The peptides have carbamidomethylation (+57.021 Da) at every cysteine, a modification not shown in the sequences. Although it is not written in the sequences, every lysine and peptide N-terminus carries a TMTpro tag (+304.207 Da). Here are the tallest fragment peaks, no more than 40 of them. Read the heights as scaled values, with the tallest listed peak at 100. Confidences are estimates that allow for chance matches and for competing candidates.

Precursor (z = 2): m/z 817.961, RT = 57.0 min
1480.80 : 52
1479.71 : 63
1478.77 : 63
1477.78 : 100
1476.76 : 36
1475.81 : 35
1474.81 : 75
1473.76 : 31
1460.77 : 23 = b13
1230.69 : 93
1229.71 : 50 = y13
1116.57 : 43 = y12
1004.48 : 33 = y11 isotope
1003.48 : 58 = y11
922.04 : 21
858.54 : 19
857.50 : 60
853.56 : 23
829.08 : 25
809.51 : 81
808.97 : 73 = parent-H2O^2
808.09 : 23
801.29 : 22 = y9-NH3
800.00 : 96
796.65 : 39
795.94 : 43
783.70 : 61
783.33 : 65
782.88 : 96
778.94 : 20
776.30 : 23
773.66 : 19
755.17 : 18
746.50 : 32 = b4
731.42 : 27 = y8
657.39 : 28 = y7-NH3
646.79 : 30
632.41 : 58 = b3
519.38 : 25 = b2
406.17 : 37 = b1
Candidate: TLLNASGGNAGTVR (probable, 90%)
PTMs: only the fixed ones
Chemical formula: C62[13C]7H120N20[15N]2O23
Theoretical neutral mass: 1633.9072 Da
Matched intensity: 28%
Bonds covered: 6 of 13
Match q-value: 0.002
Protein: Serine protease (KY5_5120, A0A291QF06)
Residues: 95-108
Precursor neutral mass: 1633.907 Da
Termini: one end was not made by the enzyme

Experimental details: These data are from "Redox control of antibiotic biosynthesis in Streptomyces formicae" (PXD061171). Sample species: Streptomyces formicae. Sample conditions: material: whole-cell biomass; medium: SFM agar; time: 5 days growth. Peptides were produced with trypsin as the protease. Instrument: Orbitrap Eclipse (fragmentation by CID). Fragment m/z values are accurate only to about 0.5.